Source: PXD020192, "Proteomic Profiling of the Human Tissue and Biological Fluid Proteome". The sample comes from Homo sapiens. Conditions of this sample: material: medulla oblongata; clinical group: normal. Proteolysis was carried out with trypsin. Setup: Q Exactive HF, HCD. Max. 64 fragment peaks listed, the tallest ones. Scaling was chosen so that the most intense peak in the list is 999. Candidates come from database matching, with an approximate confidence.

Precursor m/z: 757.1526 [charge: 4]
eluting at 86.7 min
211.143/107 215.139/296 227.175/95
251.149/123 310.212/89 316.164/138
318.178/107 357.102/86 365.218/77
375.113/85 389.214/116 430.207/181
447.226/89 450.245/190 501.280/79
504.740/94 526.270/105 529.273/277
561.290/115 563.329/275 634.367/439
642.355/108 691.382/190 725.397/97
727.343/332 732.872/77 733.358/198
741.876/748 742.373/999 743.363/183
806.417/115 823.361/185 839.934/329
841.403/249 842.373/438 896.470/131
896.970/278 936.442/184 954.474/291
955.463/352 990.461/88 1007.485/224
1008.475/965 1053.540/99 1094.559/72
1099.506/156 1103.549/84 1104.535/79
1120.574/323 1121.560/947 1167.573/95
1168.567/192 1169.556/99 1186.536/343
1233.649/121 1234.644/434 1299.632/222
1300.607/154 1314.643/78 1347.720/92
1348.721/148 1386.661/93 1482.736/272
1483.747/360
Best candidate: HIAQLAGN(deam)SDLILPVPAFNVINGGSHAGNK
Assignment confidence: 98%
Other candidates: none found
Modifications: deamidation on N8
Precursor mass error: +1.0 ppm
Matched intensity: 73%
Cleavages seen: 21 of 29
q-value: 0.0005
Protein: Gamma-enolase (ENO2, P09104)
Taxon: Homo sapiens
Neutral mass: 3024.581 Da
Fragment annotation:
- 318.178: y3
- 389.214: y4
- 526.270: y5
- 727.343: y8
- 841.403: y9
- 954.474: y10
- 1053.540: y11
- 1167.573: y12
- 1314.643: y13
- 1482.736: y15
- 741.876: y15 2+
- 839.934: y17 2+
- 896.470: y18 2+
- 251.149: b2
- 450.245: b4
- 563.329: b5
- 634.367: b6
- 691.382: b7
- 806.417: b8
- 447.226: b9 2+
- 1008.475: b10
- 504.740: b10 2+
- 1121.560: b11
- 561.290: b11 2+
- 1234.644: b12
- 1347.720: b13
- 732.872: y15-H2O 2+
- 733.358: y15-NH3 2+
- 990.461: b10-H2O
- 1103.549: b11-H2O
- 1104.535: b11-NH3
- 211.143: int. LP
- 227.175: int. LI
- 310.212: int. LPV
- 316.164: int. PAF
- 365.218: int. PVPA
- 375.113: int. GN(deam)SD
- 430.207: int. PAFN
- 529.273: int. PAFNV
- 642.355: int. PAFNVI
- 742.373: y15 2+ isotope
- 896.970: y18 2+ isotope
- 1348.721: b13 isotope
- 1483.747: y15 isotope